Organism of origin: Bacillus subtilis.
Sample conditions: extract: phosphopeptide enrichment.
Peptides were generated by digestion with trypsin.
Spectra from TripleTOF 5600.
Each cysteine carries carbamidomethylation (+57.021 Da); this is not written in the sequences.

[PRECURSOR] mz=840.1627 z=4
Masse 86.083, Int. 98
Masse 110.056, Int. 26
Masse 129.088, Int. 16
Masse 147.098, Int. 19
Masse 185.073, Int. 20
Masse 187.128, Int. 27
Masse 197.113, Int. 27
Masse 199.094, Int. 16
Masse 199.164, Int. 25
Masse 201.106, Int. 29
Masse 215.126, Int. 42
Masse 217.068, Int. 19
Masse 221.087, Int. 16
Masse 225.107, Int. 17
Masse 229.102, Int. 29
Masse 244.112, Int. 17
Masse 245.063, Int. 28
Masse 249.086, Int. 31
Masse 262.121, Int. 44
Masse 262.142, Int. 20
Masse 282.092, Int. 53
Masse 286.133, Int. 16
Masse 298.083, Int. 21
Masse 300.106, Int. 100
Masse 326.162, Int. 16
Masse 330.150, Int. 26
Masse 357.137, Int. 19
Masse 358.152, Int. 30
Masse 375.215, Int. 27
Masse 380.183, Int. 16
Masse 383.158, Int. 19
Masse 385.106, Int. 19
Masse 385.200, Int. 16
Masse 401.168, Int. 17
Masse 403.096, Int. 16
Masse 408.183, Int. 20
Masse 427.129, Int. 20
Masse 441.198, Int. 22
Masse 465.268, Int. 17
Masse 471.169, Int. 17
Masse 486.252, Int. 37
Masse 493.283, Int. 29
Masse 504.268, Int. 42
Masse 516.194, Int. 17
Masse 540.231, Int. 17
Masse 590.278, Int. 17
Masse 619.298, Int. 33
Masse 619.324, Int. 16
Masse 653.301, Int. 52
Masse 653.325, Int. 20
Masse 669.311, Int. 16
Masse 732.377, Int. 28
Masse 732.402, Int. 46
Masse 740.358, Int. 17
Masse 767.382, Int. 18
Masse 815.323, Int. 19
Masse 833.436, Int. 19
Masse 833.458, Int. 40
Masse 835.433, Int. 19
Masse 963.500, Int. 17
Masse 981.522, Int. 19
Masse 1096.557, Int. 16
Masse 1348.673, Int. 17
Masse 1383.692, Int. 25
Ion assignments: y2 262.142, y4 504.268, y5 619.298, y6 732.377, y7 833.436, b4 493.283, b5 653.301, y4-H2O 486.252, b7-H2O 835.433, b13-NH3^2+ 740.358
Leading candidate: IIEHCLSQDGTELTPSDLGDDDLTLDELDK
Match probability: 60%
Observed mass: 3356.622 Da